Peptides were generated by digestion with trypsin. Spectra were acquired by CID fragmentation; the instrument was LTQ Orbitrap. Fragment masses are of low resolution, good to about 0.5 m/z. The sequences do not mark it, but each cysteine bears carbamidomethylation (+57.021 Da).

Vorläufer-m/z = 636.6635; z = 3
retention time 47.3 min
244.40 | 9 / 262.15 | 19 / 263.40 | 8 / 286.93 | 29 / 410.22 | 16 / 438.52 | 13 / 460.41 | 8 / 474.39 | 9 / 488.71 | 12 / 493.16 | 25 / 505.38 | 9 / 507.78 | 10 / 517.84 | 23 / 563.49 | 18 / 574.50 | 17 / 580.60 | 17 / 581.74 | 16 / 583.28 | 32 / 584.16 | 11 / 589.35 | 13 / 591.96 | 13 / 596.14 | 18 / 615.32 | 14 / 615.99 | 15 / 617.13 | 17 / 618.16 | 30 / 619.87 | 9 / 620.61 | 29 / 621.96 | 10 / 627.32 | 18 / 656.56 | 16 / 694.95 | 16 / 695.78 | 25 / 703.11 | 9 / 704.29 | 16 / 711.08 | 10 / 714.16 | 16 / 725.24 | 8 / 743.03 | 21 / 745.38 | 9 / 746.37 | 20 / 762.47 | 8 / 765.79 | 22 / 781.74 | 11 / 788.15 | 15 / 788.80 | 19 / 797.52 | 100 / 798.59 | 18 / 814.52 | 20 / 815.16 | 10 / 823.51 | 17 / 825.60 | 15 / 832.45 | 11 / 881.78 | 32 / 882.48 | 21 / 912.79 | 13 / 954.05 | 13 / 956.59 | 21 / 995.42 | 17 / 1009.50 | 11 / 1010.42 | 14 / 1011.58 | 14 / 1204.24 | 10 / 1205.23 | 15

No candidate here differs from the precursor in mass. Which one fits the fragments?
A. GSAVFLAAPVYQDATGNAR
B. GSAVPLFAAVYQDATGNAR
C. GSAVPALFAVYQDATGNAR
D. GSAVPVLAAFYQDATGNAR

Best fit: C

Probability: 99%
Fragment annotation: 583.28 = y11^2, 596.14 = b7, 656.56 = y12^2, 695.78 = b14^2, 704.29 = y7, 725.24 = b8-H2O, 746.37 = b15^2, 797.52 = y15^2, 815.16 = y8-NH3, 882.48 = y17^2, 995.42 = y9